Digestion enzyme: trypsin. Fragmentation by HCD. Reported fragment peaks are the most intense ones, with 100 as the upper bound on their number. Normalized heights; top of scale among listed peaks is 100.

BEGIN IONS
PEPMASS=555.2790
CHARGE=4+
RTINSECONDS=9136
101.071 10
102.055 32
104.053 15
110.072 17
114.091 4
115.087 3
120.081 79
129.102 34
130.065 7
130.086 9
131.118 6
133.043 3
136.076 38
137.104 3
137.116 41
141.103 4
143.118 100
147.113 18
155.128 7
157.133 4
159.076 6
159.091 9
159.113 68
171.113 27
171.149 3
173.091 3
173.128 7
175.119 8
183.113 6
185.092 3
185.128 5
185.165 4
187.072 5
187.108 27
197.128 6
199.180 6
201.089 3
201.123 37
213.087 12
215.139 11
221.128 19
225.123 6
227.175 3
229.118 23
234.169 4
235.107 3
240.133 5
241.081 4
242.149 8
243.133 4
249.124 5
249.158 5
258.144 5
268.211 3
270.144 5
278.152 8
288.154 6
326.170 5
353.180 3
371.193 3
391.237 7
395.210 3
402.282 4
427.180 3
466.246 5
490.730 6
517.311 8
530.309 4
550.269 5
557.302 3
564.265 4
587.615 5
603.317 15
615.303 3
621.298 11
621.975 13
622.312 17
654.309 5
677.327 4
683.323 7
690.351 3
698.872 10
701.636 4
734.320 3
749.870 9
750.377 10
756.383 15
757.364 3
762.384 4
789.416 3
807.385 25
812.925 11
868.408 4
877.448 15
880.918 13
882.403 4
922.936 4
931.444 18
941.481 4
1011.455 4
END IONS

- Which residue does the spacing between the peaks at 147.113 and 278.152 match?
  The gap equals 131.039 and corresponds to methionine (M), which has a residue mass of 131.040.

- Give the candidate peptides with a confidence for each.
  GLSVTFDGKREDYFPDLMK
Confidence: firm

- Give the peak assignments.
  147.11  y1
278.15  y2
391.24  y3
603.32  y5
749.87  y12++
807.39  y13++
880.92  y14++
587.62  y14+++
931.44  y15++
621.30  y15+++
171.11  b2
258.14  b3
129.10  y1-H2O
130.09  y1-NH3
1011.46  y8-NH3
922.94  y15-NH3++
240.13  b3-H2O
143.12  a2
270.14  int. SVT-H2O
288.15  int. SVT
326.17  int. PDL
102.06  immonium E
104.05  immonium M
120.08  immonium F
136.08  immonium Y
750.38  y12++ isotope